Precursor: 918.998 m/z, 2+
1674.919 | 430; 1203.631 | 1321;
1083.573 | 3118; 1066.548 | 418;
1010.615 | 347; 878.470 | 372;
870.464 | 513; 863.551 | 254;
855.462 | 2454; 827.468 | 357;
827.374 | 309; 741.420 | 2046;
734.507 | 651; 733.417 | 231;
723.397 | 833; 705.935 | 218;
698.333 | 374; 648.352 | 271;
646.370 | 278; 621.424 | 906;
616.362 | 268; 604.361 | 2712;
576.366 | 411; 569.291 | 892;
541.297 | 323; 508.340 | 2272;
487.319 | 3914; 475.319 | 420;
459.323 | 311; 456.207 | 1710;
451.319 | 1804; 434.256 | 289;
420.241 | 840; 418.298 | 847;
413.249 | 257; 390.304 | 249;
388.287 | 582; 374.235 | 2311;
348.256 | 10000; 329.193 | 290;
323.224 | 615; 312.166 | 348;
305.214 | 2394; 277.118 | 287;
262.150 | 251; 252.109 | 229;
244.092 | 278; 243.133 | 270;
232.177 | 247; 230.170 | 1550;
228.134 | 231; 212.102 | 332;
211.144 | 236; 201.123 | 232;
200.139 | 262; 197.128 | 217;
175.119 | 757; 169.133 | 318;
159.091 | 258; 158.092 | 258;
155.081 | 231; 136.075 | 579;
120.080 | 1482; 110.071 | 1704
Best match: (+304.21)-C(+47.98)LEEFELLGK(+304.21)
Probability correct: 90%
Formula: C69[13C]14H135N13[15N]4O26S | From protein: Eukaryotic translation initiation factor 3 subunit C (Eif3c, Q8R1B4) | Organism: Mus musculus | Measured neutral mass: 1835.981 Da | Order not fixed by the main ion series: none
Peaks accounted for: 451.32 = y1; 508.34 = y2; 621.42 = y3; 734.51 = y4; 863.55 = y5; 1010.62 = y6; 456.21 = b1; 569.29 = b2; 698.33 = b3; 827.37 = b4; 541.30 = a2; 120.08 = Imm-F; 305.21 = whole tag

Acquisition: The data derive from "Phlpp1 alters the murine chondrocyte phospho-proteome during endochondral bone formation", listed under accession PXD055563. Material from Mus musculus was analysed. Recorded for this sample: material: chondrocytes; extract: total protein (unenriched); fraction: 12. The proteins underwent trypsin digestion. The mass spectrometer was Orbitrap Fusion Lumos.